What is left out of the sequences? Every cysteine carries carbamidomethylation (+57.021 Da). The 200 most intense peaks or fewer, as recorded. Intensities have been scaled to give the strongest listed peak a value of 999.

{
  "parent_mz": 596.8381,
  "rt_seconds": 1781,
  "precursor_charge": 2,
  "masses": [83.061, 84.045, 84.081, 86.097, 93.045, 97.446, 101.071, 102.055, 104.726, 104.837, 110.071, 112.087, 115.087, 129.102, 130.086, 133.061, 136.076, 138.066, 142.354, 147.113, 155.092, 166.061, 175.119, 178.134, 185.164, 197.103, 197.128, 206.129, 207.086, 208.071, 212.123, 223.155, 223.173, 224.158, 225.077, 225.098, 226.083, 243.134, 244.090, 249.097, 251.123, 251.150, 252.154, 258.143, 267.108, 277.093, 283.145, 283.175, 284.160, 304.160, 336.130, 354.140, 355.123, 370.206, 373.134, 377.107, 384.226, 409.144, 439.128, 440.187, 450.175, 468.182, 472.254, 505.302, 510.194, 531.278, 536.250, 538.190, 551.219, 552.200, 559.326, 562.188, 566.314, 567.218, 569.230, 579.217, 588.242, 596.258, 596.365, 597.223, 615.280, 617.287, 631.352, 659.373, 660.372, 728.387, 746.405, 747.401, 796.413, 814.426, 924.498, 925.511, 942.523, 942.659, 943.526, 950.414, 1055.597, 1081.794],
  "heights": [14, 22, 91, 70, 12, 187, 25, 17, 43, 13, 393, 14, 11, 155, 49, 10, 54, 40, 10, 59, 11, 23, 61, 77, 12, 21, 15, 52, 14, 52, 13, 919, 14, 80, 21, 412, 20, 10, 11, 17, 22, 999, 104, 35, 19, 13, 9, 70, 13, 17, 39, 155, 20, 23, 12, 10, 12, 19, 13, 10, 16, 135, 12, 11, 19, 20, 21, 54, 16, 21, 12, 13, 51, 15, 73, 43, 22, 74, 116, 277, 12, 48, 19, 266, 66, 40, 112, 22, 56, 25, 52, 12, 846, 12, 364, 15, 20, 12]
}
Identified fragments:
| m/z | ion |
|---|---|
| 84.045 | Imm-E-H2O |
| 84.081 | Imm-K-NH3 |
| 86.097 | Imm-L/I |
| 102.055 | Imm-E |
| 110.071 | Imm-H |
| 129.102 | y1-H2O |
| 130.086 | y1-NH3 |
| 147.113 | y1 |
| 197.128 | int(PV) |
| 223.155 | a2 |
| 224.158 | a2 M+1 |
| 251.150 | b2 |
| 252.154 | b2 M+1 |
| 258.143 | y2-H2O |
| 283.175 | int(PGK) |
| 284.160 | int(PVS) |
| 370.206 | int(SPGK) |
| 384.226 | int(PGKT) |
| 505.302 | y4 |
| 631.352 | b6 |
| 659.373 | y6 |
| 660.372 | y6 M+1 |
| 728.387 | y7-H2O |
| 746.405 | y7 |
| 747.401 | y7 M+1 |
| 942.523 | y9 |
| 943.526 | y9 M+1 |
| 1055.597 | y10 |
Suggested sequence: HLPVSPGKTEK (confident, 99%)
PTMs: none
Elemental formula: C53H89N15O16
Calculated monoisotopic mass: 1191.6612 Da
Error: +0.4 ppm
Explained intensity: 63%
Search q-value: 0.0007
Source protein: Ankyrin-2 (Ank2, Q8C8R3)
Protein positions: 1921-1931

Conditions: Sampled organism(s): Mus musculus. Protein digestion was performed with trypsin. Fragment spectra were generated by HCD and measured on Q Exactive Plus.